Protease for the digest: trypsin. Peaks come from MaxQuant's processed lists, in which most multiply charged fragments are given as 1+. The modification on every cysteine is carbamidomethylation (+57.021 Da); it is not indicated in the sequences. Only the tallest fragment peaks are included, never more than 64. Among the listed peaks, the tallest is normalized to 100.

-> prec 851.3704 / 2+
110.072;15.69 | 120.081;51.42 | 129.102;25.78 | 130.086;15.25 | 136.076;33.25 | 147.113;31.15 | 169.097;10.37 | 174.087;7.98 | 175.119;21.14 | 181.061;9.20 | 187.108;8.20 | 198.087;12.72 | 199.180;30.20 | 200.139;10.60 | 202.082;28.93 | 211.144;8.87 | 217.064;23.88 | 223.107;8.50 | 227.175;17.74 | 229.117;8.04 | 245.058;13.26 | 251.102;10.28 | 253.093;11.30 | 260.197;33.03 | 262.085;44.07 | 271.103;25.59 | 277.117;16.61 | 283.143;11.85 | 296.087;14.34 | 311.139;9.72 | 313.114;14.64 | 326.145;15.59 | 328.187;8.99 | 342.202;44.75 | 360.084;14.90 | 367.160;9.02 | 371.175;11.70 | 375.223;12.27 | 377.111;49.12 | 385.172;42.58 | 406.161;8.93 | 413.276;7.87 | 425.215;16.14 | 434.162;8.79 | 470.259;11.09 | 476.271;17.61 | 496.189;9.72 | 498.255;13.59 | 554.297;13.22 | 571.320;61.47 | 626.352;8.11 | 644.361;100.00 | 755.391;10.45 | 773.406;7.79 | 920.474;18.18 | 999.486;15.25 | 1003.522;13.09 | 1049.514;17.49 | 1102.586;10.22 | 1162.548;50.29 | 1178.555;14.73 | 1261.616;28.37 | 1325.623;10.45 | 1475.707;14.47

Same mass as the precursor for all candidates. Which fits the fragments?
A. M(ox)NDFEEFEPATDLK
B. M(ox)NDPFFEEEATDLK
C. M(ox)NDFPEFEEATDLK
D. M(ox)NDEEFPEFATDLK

Candidate A. The number of matched b and y ions is 12 for A, 7 for B, 8 for C and 8 for D.

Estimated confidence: 99%
Peak assignments:
644.361  y6
120.081  imm. F
377.111  b3
262.085  b2
385.172  internal PATD
260.197  y2
147.113  y1
129.102  y1-H2O
920.474  y8
476.271  y4
1049.514  y9
130.086  y1-NH3
360.084  b3-NH3
1178.555  y10
313.114  b3-CH4SO
498.255  internal PATDL
245.058  b2-NH3
198.087  b2-CH4SO
375.223  y3
755.391  y7-H2O
1325.623  y11
406.161  internal FEE
626.352  y6-H2O
773.406  y7